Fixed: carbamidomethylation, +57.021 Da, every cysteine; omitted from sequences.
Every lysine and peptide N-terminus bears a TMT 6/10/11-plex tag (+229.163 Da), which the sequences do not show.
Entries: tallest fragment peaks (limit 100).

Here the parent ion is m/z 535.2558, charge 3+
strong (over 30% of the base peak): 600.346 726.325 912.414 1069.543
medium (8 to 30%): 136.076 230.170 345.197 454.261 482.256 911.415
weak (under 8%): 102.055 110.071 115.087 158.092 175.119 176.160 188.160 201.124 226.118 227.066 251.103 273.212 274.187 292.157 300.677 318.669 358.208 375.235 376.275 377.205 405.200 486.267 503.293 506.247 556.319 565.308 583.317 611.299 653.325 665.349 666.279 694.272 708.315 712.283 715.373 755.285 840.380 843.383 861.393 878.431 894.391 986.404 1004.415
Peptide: DHEDYDPQTVR
Estimated probability: 99%
Chemical formula: C65[13C]4H103N18[15N]O25 | Cleavages seen: 10 of 10 | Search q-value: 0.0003 | Order not fixed by the main ion series: none
Annotated peaks: [(102.055, "immonium E"), (110.071, "immonium H"), (136.076, "immonium Y"), (158.092, "y1-NH3"), (175.119, "y1"), (201.124, "int TV"), (226.118, "int PQ"), (230.170, "cleaved tag"), (274.187, "y2"), (300.677, "y5++"), (345.197, "b1"), (358.208, "y3-NH3"), (375.235, "y3"), (454.261, "a2"), (482.256, "b2"), (486.267, "y4-NH3"), (503.293, "y4"), (583.317, "y5-NH3"), (600.346, "y5"), (611.299, "b3"), (708.315, "b4-H2O"), (715.373, "y6"), (726.325, "b4"), (878.431, "y7"), (986.404, "b6-H2O"), (1004.415, "b6")]

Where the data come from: The sample analysed here came from Homo sapiens. The sample: material: secretome (cell culture supernatant). Cleaved with trypsin. MS used: Q Exactive.